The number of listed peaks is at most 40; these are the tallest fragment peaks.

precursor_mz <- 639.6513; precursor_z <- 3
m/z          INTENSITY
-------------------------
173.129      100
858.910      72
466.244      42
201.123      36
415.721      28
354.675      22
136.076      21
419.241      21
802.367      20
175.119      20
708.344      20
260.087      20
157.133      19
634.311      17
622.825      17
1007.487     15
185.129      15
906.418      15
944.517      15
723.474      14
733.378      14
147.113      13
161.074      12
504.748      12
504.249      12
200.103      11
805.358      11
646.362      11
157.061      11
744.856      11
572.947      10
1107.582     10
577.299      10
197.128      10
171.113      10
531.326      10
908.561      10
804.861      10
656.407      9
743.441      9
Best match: TVLDEDHYGLQDIKDR
Estimated confidence: very high
Modifications: none
Intensity explained: 47%
Backbone bonds with an ion: 9 of 15
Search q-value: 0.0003
Protein: endopeptidase La (NEMVEDRAFT_v1g136650, A7SXE9)
Precursor neutral mass: 1915.932 Da
Residues the ladder does not order: T1-V2, E5-D6, G9-Q11, I13-D15
Marked peaks: 175.12 [y1]; 531.33 [y4]; 646.36 [y5]; 944.52 [y8]; 1107.58 [y9]; 622.83 [y10²⁺]; 744.86 [y12²⁺]; 802.37 [y13²⁺]; 858.91 [y14²⁺]; 572.95 [y14³⁺]; 201.12 [b2]; 173.13 [a2]; 171.11 [int. GL]; 136.08 [imm(Y)]

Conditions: The biological source of the sample is Nematostella vectensis. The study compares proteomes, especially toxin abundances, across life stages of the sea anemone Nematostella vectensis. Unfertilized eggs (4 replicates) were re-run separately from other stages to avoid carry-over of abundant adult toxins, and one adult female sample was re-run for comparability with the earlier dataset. The protease here was trypsin. How were the spectra acquired? On Q Exactive, using HCD.